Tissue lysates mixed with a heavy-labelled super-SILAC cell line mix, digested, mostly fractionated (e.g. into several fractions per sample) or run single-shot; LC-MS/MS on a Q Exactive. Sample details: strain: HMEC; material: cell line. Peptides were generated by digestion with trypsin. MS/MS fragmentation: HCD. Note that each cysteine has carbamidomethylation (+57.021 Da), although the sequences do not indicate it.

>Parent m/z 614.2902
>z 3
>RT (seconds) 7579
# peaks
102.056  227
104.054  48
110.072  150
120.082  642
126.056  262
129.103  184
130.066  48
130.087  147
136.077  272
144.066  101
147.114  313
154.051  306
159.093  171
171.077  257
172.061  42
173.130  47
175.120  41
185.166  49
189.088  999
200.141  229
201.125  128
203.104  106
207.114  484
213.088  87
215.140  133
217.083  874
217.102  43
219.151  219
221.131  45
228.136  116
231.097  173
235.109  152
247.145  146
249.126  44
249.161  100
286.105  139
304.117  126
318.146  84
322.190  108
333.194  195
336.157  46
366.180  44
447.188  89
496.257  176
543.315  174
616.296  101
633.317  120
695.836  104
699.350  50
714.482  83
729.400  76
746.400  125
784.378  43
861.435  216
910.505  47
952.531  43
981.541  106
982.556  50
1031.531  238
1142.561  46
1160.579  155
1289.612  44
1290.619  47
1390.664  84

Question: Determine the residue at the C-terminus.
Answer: Lysine (K).

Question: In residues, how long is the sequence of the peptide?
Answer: 15 amino acid residues.

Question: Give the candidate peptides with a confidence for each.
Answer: SESFTEEGLDLHYWK (confidence 0.99)

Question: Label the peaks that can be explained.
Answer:
- 147.114: y1
- 333.194: y2
- 496.257: y3
- 633.317: y4
- 746.400: y5
- 861.435: y6
- 1031.531: y8
- 1160.579: y9
- 1289.612: y10
- 1390.664: y11
- 695.836: y11(2+)
- 217.083: b2
- 304.117: b3
- 129.103: y1-H2O
- 130.087: y1-NH3
- 616.296: y4-NH3
- 1142.561: y9-H2O
- 286.105: b3-H2O
- 189.088: a2
- 203.104: internal-TE-CO
- 207.114: internal-SF-CO
- 213.088: internal-TE-H2O
- 221.131: internal-FT-CO
- 231.097: internal-TE
- 235.109: internal-SF
- 249.126: internal-FT
- 318.146: internal-SFT-H2O
- 336.157: internal-SFT
- 366.180: internal-DLH
- 102.056: imm. E
- 110.072: imm. H
- 120.082: imm. F
- 136.077: imm. Y
- 159.093: imm. W
- 1290.619: y10 isotope

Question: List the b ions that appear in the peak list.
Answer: b2 and b3.

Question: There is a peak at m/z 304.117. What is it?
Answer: Identity of m/z 304.117: b3 - the first 3 residues (SES), charge 1+.

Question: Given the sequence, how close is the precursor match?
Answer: Calculated m/z: 614.2845; error: +9.3 ppm.

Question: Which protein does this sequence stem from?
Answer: Centrosomal protein of 104 kDa (CEP104, O60308), residues 761 to 775.